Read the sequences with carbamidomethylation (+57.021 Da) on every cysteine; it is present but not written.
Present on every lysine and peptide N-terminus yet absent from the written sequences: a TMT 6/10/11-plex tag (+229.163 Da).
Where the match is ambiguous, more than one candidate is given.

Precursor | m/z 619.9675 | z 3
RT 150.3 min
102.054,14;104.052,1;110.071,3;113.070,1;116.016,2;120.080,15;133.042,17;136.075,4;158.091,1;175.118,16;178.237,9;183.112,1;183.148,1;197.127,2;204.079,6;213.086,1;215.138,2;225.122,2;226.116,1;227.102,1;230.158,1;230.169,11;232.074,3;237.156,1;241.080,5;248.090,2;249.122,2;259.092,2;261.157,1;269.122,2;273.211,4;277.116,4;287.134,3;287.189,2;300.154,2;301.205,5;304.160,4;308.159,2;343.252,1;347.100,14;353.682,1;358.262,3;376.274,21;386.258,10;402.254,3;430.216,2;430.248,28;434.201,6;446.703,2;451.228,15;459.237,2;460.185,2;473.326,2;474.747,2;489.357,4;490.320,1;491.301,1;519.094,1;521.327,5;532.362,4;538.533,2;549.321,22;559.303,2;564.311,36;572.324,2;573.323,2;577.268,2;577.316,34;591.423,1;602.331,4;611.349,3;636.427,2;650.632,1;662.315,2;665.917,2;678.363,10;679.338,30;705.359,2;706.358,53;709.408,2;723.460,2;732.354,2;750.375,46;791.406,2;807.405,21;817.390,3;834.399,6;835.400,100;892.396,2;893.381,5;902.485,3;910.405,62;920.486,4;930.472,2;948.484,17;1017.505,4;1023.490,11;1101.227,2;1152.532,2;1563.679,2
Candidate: AEFEELCADLFER [0.99]
Error: -0.6 ppm
Bond coverage: 12 of 12
From protein: Hypoxia up-regulated protein 1 (HYOU1, A0ABI7ZPE1)
Protein positions: 346-358
Order not shown by the fragments: none
What each peak is:
| m/z | ion |
|---|---|
| 102.05 | Imm-E |
| 120.08 | Imm-F |
| 133.04 | Imm-C(cam) |
| 158.09 | y_1-17 |
| 175.12 | y_1 |
| 204.08 | internal CA-28 |
| 226.12 | y_3^2 |
| 230.17 | whole tag |
| 232.07 | internal CA |
| 241.08 | internal EE-18 |
| 249.12 | internal EF-28 |
| 259.09 | internal EE |
| 261.16 | internal LF |
| 273.21 | a_1 |
| 277.12 | internal EF |
| 287.13 | y_2-17 |
| 300.15 | internal ADL |
| 301.21 | b_1 |
| 304.16 | y_2 |
| 347.10 | internal CAD |
| 402.25 | a_2 |
| 430.25 | b_2 |
| 434.20 | y_3-17 |
| 446.70 | y_7-18^2 |
| 451.23 | y_3 |
| 460.19 | internal LCAD |
| 549.32 | a_3 |
| 559.30 | b_3-18 |
| 564.31 | y_4 |
| 577.32 | b_3 |
| 662.32 | y_5-17 |
| 678.36 | a_4 |
| 679.34 | y_5 |
| 706.36 | b_4 |
| 750.38 | y_6 |
| 807.41 | a_5 |
| 817.39 | b_5-18 |
| 835.40 | b_5 |
| 892.40 | y_7-18 |
| 893.38 | y_7-17 |
| 910.41 | y_7 |
| 920.49 | a_6 |
| 930.47 | b_6-18 |
| 948.48 | b_6 |
| 1023.49 | y_8 |
| 1152.53 | y_9 |
Probable co-eluting peptide: GGDLCLSMASFLK [z=3] - y_1 376.27, b_3 459.24, y_2 489.36, b_4 572.32, y_3 636.43, y_4 723.46, b_5 732.35

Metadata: The sample derives from Felis catus. The sample: material: kidney cortex. The digesting enzyme was trypsin. Spectrometer: Orbitrap Fusion Lumos.